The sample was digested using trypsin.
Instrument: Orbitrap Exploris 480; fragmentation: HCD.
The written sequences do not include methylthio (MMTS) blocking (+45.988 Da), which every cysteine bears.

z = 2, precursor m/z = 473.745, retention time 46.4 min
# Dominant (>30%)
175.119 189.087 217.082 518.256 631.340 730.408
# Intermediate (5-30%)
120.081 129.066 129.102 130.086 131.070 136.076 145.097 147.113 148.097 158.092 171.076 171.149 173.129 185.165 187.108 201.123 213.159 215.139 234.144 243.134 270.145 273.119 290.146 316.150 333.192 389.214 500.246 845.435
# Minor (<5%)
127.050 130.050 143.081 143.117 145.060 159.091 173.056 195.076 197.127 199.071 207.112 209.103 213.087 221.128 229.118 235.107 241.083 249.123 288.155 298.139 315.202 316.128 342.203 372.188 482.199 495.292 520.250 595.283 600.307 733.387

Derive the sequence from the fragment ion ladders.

A neutral mass of 945.475 Da follows from the precursor at m/z 473.745 with charge 2+.

y series, reading in from the C-terminus, initial value water plus a proton (19.018):
y1 175.119: +156.101 = R
y2 290.146: +115.027 = D
y3 389.214: +99.068 = V
y4 518.256: +129.042 = E
y5 631.340: +113.084 = L/I
y6 730.408: +99.068 = V
y7 845.435: +115.027 = D
Whole peptide (MH+) minus the last y ion: 101.05 = T

b series | from N-terminus | start H+ (1.007):
b2 217.082: +216.075 = possibly D + T, or E + S (order not shown)
b3 316.150: +99.068 = V

The matching peptide is TDVIEVDR; 945.477 Da is its calculated mass. The ladders do not distinguish L from I.

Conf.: 99%
Fragment matches: {"y1": 175.119, "y2": 290.146, "y3": 389.214, "y4": 518.256, "y5": 631.340, "y6": 730.408, "y7": 845.435, "b2": 217.082, "b3": 316.150, "y1-NH3": 158.092, "y2-NH3": 273.119, "y3-NH3": 372.188, "y4-H2O": 500.246, "b2-H2O": 199.071, "b3-H2O": 298.139, "a2": 189.087, "a3": 288.155, "internal VI-CO": 185.165, "internal EV-CO": 201.123, "internal VI": 213.159, "internal IE-CO": 215.139, "internal EV": 229.118, "internal IE": 243.134, "internal VIE": 342.203}